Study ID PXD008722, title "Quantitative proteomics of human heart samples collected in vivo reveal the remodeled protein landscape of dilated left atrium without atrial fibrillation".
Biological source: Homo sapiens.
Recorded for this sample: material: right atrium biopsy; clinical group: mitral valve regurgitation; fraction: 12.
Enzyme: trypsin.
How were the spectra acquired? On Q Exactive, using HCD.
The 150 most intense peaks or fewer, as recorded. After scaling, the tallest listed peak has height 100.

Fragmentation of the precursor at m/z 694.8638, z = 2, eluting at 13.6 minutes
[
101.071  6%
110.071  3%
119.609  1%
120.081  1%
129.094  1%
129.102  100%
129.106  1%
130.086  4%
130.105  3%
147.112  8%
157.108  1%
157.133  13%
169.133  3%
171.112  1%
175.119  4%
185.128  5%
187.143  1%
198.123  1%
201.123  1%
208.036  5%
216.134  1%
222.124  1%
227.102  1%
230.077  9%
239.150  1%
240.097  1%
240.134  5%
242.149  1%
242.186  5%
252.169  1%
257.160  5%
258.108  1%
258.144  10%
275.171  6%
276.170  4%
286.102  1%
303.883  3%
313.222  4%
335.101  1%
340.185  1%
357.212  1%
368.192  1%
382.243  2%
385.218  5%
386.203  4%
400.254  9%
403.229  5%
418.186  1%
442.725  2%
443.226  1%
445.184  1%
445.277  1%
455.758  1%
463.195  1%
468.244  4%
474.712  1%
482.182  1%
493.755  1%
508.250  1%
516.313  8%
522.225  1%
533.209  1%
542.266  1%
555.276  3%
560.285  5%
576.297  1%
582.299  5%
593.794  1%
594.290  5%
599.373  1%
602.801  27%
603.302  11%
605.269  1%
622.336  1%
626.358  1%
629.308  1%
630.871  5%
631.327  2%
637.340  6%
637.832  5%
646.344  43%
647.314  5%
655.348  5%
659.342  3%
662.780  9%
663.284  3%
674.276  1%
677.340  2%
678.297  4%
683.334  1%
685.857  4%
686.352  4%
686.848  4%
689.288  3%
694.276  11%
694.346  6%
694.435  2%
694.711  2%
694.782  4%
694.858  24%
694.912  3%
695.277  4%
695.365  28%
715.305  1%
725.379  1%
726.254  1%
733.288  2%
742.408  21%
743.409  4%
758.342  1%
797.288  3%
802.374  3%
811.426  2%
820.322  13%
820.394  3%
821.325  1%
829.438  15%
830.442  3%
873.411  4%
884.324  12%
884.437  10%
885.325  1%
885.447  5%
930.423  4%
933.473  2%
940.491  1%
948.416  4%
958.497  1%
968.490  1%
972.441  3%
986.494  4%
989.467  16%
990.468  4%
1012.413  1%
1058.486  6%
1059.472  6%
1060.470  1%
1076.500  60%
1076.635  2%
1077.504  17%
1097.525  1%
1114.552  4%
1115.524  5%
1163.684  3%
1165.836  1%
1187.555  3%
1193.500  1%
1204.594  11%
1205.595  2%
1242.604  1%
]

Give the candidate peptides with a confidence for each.
1. ALKSC(cam)SPELQQK (0.99)

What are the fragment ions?
147.112 is y1 +K | 275.171 is y2 +Q | 403.229 is y3 +Q | 516.313 is y4 +L | 742.408 is y6 +PE | 829.438 is y7 +S | 989.467 is y8 +C(cam) | 1076.500 is y9 +S | 1204.594 is y10 +K | 602.801 is y10++ | 659.342 is y11++ +L | 185.128 is b2 +AL | 313.222 is b3 +K | 400.254 is b4 +S | 560.285 is b5 +C(cam) | 647.314 is b6 +S | 873.411 is b8 +PE | 986.494 is b9 +L | 493.755 is b9++ | 1114.552 is b10 +Q | 1242.604 is b11 +Q | 129.102 is y1-H2O | 130.086 is y1-NH3 | 257.160 is y2-H2O | 258.144 is y2-NH3 | 385.218 is y3-H2O | 386.203 is y3-NH3 | 725.379 is y6-NH3 | 811.426 is y7-H2O | 972.441 is y8-NH3 | 1058.486 is y9-H2O | 1059.472 is y9-NH3 | 593.794 is y10-H2O++ | 594.290 is y10-NH3++ | 382.243 is b4-H2O | 629.308 is b6-H2O | 968.490 is b9-H2O | 1097.525 is b10-NH3 | 157.133 is a2 | 958.497 is a9 | 685.857 is precursor-H2O++ | 694.858 is precursor++ | 198.123 is internal KS-H2O | 216.134 is internal KS | 227.102 is internal PE | 242.149 is internal LQ | 242.186 is internal LK | 335.101 is internal SC(cam)S | 340.185 is internal PEL | 463.195 is internal KSC(cam)S | 468.244 is internal PELQ | 101.071 is imm(Q) | 130.105 is y1-H2O M+1 | 603.302 is y10++ M+1 | 686.352 is precursor-H2O++ M+1 | 686.848 is precursor-H2O++ M+2 | 695.365 is precursor++ M+1 | 743.409 is y6 M+1 | 830.442 is y7 M+1 | 990.468 is y8 M+1 | 1060.470 is y9-NH3 M+1 | 1077.504 is y9 M+1 | 1205.595 is y10 M+1

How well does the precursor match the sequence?
Computed m/z 694.8638, giving +0.1 ppm error.

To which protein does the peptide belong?
Carbonyl reductase [NADPH] 1 (CBR1, P16152), residues 146 to 157.

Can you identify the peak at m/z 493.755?
Assignment for m/z 493.755: b9++, i.e. the first 9 residues (ALKSCSPEL), charge 2+.

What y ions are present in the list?
y1, y2, y3, y4, y6, y7, y8, y9, y10 and y11.